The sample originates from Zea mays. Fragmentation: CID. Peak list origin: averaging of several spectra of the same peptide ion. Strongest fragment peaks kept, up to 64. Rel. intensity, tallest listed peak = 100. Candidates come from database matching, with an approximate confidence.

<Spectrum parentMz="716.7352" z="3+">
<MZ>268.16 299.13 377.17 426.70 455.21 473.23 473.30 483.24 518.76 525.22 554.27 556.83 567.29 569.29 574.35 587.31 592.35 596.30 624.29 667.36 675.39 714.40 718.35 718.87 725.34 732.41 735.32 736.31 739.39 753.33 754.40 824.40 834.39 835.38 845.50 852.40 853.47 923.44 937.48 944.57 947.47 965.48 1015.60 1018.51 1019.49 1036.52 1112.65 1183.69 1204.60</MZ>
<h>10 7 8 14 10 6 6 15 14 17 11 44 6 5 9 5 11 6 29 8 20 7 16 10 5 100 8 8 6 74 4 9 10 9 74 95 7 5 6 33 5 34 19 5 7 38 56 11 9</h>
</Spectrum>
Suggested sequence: PSNPEVEVIAPAVIGTTNVLK [confident, 99%]
Modifications: none | Formula: C96H162N24O31 | Monoisotopic mass: 2147.1838 Da | Matched intensity: 86% | Bond coverage: 14 of 20 | Order not fixed by the main ion series: P1-N3, P4-E5, N18-K21
Annotation: 732.41 y7, 852.40 b8, 753.33 b7, 845.50 y8, 1112.65 y11, 556.83 y11++, 1036.52 b10, 965.48 b9, 944.57 y9, 624.29 b6, 675.39 y6, 1015.60 y10, 525.22 b5, 554.27 int PEVEV, 592.35 y12++, 1183.69 y12, 834.39 b8-H2O, 268.16 int PAV, 455.21 int PEVE, 824.40 a8, 835.38 b8-H2O isotope, 574.35 y5, 1204.60 b12, 667.36 int PEVEVI, 735.32 b7-H2O, 714.40 y7-H2O, 299.13 b3, 1019.49 b10-NH3, 473.30 y4, 596.30 a6, 937.48 a9, 725.34 a7, 1018.51 b10-H2O, 947.47 b9-H2O